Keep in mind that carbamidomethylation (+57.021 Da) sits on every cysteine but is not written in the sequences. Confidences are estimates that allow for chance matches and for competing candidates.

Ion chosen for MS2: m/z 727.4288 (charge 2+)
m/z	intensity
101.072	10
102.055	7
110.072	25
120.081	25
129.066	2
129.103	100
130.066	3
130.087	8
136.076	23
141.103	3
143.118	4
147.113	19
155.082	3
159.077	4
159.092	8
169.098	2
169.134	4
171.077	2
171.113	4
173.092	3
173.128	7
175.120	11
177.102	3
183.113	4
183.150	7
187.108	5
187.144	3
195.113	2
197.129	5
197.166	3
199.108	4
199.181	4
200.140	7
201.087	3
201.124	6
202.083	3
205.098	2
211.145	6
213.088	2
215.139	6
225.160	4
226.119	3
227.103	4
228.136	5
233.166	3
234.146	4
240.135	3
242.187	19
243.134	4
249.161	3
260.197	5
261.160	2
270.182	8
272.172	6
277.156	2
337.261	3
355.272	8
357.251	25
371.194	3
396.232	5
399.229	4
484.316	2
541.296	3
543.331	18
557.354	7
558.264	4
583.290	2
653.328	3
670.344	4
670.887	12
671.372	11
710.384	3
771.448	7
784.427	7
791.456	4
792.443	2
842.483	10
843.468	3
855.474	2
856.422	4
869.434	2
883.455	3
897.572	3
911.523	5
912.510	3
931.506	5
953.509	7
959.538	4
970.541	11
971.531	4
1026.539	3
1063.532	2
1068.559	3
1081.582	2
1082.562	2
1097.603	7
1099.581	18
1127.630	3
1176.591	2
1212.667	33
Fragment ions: 147.113 (y1 +K) | 260.197 (y2 +L) | 357.251 (y3 +P) | 543.331 (y4 +W) | 771.448 (y6 +VE) | 842.483 (y7 +A) | 970.541 (y8 +Q) | 1099.581 (y9 +E) | 1212.667 (y10 +L) | 670.887 (y11(2+) +K) | 242.187 (b2 +LK) | 355.272 (b3 +L) | 484.316 (b4 +E) | 911.523 (b8) | 1097.603 (b9 +W) | 129.103 (y1-H2O) | 130.087 (y1-NH3) | 953.509 (y8-NH3) | 1081.582 (y9-H2O) | 1082.562 (y9-NH3) | 225.160 (b2-NH3) | 337.261 (b3-H2O) | 371.194 (internal-LEQ) | 101.072 (immonium Q) | 102.055 (immonium E) | 159.092 (immonium W)
Proposed sequence: LKLEQAVEWPLK
Reliability: almost certain, 99%
Modified residues: none | Elemental formula: C69H112N16O18 | Precursor mass error: +6.2 ppm | Explained intensity: 50% | Bonds covered: 10 of 11 | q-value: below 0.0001 | Protein match: ATPase family gene 2 protein homolog A (AFG2A, Q8NB90) | Order not shown by the fragments: V7-E8

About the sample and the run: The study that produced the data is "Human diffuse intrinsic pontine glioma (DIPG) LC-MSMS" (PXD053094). The sample was obtained from Homo sapiens. Sample conditions: material: anti-Flag immunoprecipitate from whole-cell lysate; extract: Flag affinity pull-down, SDS-PAGE gel bands. The proteins were cleaved with trypsin. Mass spectrometer Q Exactive HF, fragmentation HCD.